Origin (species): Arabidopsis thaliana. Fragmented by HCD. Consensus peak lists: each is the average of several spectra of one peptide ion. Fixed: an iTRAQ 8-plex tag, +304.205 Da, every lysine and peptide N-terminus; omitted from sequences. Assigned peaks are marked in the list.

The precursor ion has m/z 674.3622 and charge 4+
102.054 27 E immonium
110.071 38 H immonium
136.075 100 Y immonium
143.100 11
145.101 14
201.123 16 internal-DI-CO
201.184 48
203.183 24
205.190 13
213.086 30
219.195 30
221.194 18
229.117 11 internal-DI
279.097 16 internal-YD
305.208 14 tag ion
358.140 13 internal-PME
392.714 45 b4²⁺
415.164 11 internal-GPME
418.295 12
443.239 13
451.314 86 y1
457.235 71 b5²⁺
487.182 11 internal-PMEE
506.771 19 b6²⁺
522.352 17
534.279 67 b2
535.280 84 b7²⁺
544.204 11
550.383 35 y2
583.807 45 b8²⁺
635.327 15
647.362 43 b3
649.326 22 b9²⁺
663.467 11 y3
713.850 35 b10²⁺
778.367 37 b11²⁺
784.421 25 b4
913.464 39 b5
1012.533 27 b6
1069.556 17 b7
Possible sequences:
  NDIHEVGPMEEVVYDLVK: confident, 99%
PTMs: only the fixed ones
Formula: C106[13C]14H192N28[15N]2O37S
Bonds covered: 13 of 17